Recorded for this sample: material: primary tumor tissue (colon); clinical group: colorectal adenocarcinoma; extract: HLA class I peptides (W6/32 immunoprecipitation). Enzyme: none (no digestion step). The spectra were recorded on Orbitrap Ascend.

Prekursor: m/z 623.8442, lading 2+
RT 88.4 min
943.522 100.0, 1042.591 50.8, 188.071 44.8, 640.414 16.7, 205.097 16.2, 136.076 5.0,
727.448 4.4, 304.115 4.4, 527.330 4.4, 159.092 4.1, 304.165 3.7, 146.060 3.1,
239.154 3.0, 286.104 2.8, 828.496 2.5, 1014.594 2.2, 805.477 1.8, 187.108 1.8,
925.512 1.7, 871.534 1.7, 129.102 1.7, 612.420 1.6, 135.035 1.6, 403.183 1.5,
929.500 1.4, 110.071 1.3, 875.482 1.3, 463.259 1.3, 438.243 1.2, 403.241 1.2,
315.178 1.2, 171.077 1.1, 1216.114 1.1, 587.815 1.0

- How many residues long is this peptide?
  11 residues.

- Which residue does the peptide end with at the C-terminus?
  Tryptophan, W.

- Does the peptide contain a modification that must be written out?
  No.

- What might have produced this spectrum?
  ASRVLISTDVW [very high, 99%]

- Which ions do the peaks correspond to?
  159.092	imm. W
205.097	y1
286.104	internal STD-18
304.115	internal STD
304.165	y2
315.178	b3
403.183	internal STDV
463.259	b9-18^2+
527.330	b5
612.420	a6
640.414	b6
727.448	b7
828.496	b8
925.512	b9-18
943.522	b9
1014.594	a10
1042.591	b10

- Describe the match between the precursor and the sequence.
  m/z calculated: 623.8431. Resulting error: +1.7 ppm.

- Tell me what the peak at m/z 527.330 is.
  The ion observed at m/z 527.330 is b5. It represents the first 5 residues (ASRVL), charge 1+.

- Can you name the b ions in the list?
  b3, b5, b6, b7, b8, b9 and b10.